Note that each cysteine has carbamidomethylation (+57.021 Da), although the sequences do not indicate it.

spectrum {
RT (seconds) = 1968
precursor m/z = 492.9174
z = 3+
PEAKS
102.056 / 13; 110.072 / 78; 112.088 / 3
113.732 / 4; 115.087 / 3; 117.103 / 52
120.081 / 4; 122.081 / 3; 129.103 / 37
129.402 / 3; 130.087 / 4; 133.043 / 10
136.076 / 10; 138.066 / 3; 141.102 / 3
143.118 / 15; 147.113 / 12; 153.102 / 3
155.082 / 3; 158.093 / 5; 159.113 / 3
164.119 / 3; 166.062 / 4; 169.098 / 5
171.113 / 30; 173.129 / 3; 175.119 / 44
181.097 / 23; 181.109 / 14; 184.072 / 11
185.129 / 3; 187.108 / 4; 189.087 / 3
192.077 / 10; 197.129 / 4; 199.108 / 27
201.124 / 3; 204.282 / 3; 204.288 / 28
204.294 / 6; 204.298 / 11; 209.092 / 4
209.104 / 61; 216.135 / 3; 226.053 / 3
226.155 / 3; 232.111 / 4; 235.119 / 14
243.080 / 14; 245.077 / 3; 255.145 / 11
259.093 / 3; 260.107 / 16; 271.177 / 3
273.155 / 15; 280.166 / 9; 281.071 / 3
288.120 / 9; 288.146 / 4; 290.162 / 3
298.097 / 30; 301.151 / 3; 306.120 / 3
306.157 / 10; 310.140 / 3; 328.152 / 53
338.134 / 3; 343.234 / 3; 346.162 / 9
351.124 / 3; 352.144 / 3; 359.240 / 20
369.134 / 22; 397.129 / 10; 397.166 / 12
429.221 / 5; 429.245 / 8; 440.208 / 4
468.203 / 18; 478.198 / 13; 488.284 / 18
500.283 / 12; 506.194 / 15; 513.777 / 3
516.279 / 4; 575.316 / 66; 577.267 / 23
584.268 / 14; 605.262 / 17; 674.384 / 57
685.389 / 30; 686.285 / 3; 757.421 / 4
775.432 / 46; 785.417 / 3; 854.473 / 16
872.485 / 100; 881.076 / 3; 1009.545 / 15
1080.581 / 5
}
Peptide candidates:
- VCHAHPTVSEALR - high
Cleavages seen: 10 of 12; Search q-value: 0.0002; Precursor neutral mass: 1475.730 Da
Explained peaks: y1 at 175.119; y3 at 359.240; y4 at 488.284; y5 at 575.316; y6 at 674.384; y7 at 775.432; y8 at 872.485; y9 at 1009.545; y10 at 1080.581; b2 at 260.107; b3 at 397.166; b4 at 468.203; b5 at 605.262; y1-NH3 at 158.093; y2-NH3 at 271.177; y7-H2O at 757.421; y8-H2O at 854.473; a2 at 232.111; a4 at 440.208; a5 at 577.267; int SEA at 288.120; int AHP at 306.157; int HAH at 346.162; int CHA at 369.134; int CHAH at 506.194; imm. E at 102.056; imm. H at 110.072; imm. R-NH3 at 112.088; imm. C(cam) at 133.043

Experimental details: The peptides result from digestion with trypsin. Analysis was carried out on Q Exactive.